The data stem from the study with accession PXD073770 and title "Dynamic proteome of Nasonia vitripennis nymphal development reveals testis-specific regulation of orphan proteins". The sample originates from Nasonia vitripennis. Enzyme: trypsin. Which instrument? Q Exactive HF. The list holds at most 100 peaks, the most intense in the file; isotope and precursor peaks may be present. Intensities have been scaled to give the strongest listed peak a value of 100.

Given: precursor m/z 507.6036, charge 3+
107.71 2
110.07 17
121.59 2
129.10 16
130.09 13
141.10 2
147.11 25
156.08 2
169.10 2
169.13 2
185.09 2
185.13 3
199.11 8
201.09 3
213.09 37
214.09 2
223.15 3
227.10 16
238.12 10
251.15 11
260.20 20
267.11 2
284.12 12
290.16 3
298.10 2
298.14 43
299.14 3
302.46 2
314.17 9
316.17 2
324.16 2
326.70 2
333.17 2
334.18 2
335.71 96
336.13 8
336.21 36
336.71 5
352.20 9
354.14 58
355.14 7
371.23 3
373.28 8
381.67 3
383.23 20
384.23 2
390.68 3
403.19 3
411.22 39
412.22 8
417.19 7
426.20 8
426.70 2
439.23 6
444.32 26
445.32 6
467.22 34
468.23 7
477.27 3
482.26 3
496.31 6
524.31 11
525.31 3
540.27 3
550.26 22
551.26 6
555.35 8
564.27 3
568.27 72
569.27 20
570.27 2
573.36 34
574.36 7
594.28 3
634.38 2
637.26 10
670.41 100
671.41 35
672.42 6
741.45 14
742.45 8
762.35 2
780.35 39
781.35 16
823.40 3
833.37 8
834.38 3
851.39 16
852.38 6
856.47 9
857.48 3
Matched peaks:
147.11  y1
260.20  y2
373.28  y3
444.32  y4
573.36  y5
670.41  y6
335.71  y6^2
741.45  y7
371.23  y7^2
856.47  y8
477.27  y9^2
354.14  b3
467.22  b4
568.27  b5
333.17  b6^2
780.35  b7
390.68  b7^2
851.39  b8
426.20  b8^2
129.10  y1-H2O
130.09  y1-NH3
555.35  y5-H2O
326.70  y6-H2O^2
336.13  b3-H2O
550.26  b5-H2O
324.16  b6-H2O^2
381.67  b7-H2O^2
833.37  b8-H2O
417.19  b8-H2O^2
439.23  a4
540.27  a5
823.40  a8
141.10  int AP-CO
169.10  int AP
185.09  int PD-CO
185.13  int AI
199.11  int TP
201.09  int EA
213.09  int PD
223.15  int HI-CO
227.10  int PE
251.15  int HI
267.11  int EH
284.12  int PDA
298.14  int APE
314.17  int EAI
352.20  int HIT
411.22  int PEAI
110.07  imm H
214.09  int PD M+1
299.14  int APE M+1
336.21  y6^2 M+1
336.71  y6^2 M+2
355.14  b3 M+1
412.22  int PEAI M+1
445.32  y4 M+1
468.23  b4 M+1
551.26  b5-H2O M+1
569.27  b5 M+1
570.27  b5 M+2
574.36  y5 M+1
671.41  y6 M+1
672.42  y6 M+2
742.45  y7 M+1
781.35  b7 M+1
857.48  y8 M+1
Proposed sequence: SEHITPDAPEAIIK (near certain, 99%)
Calculated mass: 1519.7882 Da | Intensity explained: 91% | Backbone bonds with an ion: 11 of 13 | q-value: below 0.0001 | Observed mass: 1519.789 Da | Order taken from the database: S1-H3